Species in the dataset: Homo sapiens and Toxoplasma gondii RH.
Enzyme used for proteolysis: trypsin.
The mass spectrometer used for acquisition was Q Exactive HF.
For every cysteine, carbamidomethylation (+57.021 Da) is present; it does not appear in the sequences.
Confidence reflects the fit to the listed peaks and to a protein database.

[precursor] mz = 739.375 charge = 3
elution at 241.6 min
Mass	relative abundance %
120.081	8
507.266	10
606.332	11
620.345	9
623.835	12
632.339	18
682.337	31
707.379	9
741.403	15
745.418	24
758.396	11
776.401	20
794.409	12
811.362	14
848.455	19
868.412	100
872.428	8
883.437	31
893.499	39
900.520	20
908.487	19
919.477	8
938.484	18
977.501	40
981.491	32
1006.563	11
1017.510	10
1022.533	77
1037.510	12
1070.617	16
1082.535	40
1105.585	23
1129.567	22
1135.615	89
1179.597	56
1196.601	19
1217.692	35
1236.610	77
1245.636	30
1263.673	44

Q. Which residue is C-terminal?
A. Arginine [R].

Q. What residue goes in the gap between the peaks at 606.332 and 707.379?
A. The match is threonine (T): gap 101.047, residue mass 101.048.

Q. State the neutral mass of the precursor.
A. That works out to 2215.103 Da: (m/z − 1.00728) × 3.

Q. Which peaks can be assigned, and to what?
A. 868.412 is y6, 1236.610 is y10, 1179.597 is y9, 1082.535 is y8, 981.491 is y7, 682.337 is y5, 776.401 is b8-H2O, 794.409 is b8, 1037.510 is b10, 606.332 is b6, 707.379 is b7

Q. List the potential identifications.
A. HLIAGNTSWGPTLWNVYMR, 0.99

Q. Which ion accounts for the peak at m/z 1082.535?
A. Assignment for m/z 1082.535: y8, i.e. the last 8 residues (TLWNVYMR), charge 1+.

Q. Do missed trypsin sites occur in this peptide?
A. The peptide contains none.

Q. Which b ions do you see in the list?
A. b6, b7, b8 and b10.